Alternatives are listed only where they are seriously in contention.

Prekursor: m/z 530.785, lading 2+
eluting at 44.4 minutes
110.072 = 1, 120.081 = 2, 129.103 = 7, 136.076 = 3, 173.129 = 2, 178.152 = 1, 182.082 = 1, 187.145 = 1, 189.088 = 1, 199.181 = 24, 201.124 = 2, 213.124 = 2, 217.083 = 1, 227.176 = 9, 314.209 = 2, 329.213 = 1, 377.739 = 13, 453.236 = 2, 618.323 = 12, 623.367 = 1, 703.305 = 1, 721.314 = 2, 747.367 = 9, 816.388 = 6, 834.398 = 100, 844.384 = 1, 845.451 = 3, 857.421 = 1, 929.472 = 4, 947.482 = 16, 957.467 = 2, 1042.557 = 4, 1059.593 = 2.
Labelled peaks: LS-CO internal at 173.129 | SE-CO internal at 189.088 | a2 at 199.181 | LS internal at 201.124 | SE internal at 217.083 | b2 at 227.176 | b3 at 314.209 | y5 at 618.323 | y6 at 747.367 | y7-H2O at 816.388 | y7 at 834.398 | b8 at 929.472 | y8 at 947.482
Possible identities:
1. LLSESNERL | 99%
Modified residues: none
Formula: C44H77N13O17
Monoisotopic mass: 1059.5560 Da
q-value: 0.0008

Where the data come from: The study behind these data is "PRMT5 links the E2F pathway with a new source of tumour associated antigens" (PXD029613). The sample was prepared from Homo sapiens. Recorded for this sample: strain: HCT116; material: colon cancer cells. Sample preparation did not include digestion with a protease. Spectrometer: Orbitrap Fusion Lumos.